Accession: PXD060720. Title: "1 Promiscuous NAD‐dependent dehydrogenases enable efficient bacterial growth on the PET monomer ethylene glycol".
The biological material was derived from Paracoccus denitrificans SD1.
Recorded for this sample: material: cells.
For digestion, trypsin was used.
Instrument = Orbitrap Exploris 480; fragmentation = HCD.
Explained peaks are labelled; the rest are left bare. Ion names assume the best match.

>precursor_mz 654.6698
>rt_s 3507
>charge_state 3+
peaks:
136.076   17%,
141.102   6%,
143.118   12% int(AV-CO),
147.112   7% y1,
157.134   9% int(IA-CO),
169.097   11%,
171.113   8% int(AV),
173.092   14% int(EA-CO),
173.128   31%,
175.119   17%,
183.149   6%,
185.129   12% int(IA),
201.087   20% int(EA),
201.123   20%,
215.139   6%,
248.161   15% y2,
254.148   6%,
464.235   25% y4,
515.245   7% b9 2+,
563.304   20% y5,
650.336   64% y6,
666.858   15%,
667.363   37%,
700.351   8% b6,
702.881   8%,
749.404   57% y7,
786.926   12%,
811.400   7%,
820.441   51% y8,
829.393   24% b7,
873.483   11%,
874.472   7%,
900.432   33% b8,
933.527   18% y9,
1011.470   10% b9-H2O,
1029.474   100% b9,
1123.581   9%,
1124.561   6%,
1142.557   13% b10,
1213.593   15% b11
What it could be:
1) KLLDDDEAEIAVSVSETK	99%
Mods: none
Monoisotopic mass: 1960.9841 Da
Precursor mass error: +1.8 ppm
Matched intensity: 70%
Cleavages seen: 11 of 17
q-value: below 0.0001
Protein: Beta sliding clamp (Pden_2834, A1B5X4)
Location: 211-228
Taxon: Paracoccus denitrificans
Neutral mass: 1960.988 Da
Residues the ladder does not order: K1-D6, S15-E16